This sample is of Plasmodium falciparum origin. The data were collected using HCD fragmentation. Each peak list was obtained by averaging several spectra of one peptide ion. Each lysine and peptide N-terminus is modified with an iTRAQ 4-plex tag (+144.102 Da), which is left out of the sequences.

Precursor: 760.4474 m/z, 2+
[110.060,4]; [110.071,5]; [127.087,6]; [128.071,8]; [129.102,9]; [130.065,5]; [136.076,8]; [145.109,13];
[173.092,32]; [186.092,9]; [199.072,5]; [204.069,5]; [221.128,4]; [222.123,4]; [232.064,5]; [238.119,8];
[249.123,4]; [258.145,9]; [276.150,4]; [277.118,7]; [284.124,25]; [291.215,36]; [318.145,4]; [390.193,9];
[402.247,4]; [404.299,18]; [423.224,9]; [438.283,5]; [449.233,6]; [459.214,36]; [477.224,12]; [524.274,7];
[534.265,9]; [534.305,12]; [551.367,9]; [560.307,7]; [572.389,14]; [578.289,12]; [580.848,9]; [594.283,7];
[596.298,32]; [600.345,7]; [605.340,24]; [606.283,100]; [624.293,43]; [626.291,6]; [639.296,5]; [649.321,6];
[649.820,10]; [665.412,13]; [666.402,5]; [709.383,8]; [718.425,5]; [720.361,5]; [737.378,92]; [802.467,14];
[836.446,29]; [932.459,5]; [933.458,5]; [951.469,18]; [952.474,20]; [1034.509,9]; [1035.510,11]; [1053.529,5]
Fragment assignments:
m/z 110.071: immonium H
m/z 145.109: whole tag
m/z 291.215: y1
m/z 404.299: y2
m/z 534.305: b3
m/z 551.367: y3
m/z 605.340: b4
m/z 665.412: y4
m/z 718.425: b5
m/z 802.467: y5
Match: LFEALHNFIK (prob. 99%)
Modifications: only the fixed ones | Molecular formula: C68[13C]6H114N16[15N]2O16 | Monoisotopic mass: 1518.8802 Da | Matched intensity: 17% | Residues whose order the peaks leave open: L1-E3